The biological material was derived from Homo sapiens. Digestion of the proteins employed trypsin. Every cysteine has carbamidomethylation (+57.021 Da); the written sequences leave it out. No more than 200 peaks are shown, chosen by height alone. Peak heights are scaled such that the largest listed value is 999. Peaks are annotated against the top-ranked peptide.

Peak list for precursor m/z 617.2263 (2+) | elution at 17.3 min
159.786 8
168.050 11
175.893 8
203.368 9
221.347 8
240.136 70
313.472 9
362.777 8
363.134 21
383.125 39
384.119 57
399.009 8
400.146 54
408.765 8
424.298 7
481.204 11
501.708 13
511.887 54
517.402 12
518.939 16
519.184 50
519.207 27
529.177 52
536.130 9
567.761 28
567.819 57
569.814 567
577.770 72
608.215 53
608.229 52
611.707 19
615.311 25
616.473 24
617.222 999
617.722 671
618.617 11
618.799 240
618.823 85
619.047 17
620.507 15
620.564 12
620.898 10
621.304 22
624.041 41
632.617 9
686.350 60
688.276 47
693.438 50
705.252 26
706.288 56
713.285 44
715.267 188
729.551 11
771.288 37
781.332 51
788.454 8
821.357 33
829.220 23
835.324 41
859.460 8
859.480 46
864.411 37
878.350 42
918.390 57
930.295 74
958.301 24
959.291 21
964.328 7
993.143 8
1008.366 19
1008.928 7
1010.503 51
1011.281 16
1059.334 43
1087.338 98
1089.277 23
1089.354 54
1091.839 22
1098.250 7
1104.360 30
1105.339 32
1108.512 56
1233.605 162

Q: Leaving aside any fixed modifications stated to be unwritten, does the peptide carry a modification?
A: Yes, it has phosphorylation on Y1 and phosphorylation on Y5.

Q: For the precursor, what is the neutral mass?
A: It is 1232.438 Da, since (m/z − 1.00728) × 2 gives that value.

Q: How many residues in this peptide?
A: Residue count: 7.

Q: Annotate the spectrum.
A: 400.146 [b2], 519.184 [y3], 529.177 [b3], 608.215 [precursor-H2O^2], 617.222 [precursor^2], 617.722 [precursor^2 13C], 705.252 [y4], 715.267 [b4], 930.295 [a5], 958.301 [b5], 1087.338 [b6]

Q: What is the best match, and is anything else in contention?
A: Y(ph)REWY(ph)EK, 95%

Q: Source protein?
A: E3 ubiquitin-protein ligase RBBP6 (RBBP6, Q7Z6E9), residues 834 to 840.

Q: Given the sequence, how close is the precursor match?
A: The calculated m/z is 617.2225, so the error is +6.1 ppm.

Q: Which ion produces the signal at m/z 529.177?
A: The ion observed at m/z 529.177 is b3. It represents the first 3 residues (YRE), charge 1+.

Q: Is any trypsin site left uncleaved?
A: 1, on the C-terminal side of R2.